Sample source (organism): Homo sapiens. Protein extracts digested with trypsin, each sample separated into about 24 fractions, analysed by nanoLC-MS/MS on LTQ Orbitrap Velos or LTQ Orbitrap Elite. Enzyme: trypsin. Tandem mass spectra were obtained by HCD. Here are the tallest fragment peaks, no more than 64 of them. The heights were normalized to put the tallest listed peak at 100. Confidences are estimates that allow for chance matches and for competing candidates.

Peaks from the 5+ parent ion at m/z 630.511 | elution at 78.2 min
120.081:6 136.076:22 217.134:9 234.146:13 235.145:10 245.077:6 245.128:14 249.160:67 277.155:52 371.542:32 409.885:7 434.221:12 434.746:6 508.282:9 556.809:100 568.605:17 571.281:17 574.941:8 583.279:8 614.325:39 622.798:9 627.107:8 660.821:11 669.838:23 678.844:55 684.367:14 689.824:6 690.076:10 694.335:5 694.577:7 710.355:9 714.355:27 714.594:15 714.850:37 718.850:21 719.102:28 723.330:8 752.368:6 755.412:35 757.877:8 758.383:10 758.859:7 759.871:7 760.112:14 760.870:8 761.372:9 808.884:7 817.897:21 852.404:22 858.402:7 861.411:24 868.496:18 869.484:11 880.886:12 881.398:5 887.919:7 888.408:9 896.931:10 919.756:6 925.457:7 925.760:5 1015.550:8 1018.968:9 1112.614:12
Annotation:
234.15	y2
434.22	y4
571.28	y5
684.37	y6
755.41	y7
868.50	y8
434.75	y8 2+
1015.55	y9
508.28	y9 2+
1112.61	y10
556.81	y10 2+
371.54	y10 3+
614.33	y11 2+
409.89	y11 3+
678.84	y12 2+
714.36	y13 2+
757.88	y14 2+
858.40	y16 2+
277.16	b2
660.82	b12 2+
760.87	b14 2+
817.90	b15 2+
861.41	b16 2+
896.93	b17 2+
1018.97	b19 2+
669.84	y12-H2O 2+
752.37	b14-NH3 2+
808.88	b15-H2O 2+
852.40	b16-H2O 2+
887.92	b17-H2O 2+
888.41	b17-NH3 2+
249.16	a2
627.11	parent-NH3 5+
217.13	int. PF-CO
245.08	int. ED
245.13	int. PF
120.08	immonium F
136.08	immonium Y
758.38	y14 2+ M+1
761.37	b14 2+ M+1
Peptide matches:
  IYVSDDGKAHFSISNSAEDPFIAIHAESK - very high
Molecular formula: C140H210N36O47
Calculated mass: 3147.5149 Da
Bonds covered: 16 of 28
Neutral mass: 3147.519 Da
Order not shown by the fragments: I1-Y2, V3-S12, A26-E27, S28-K29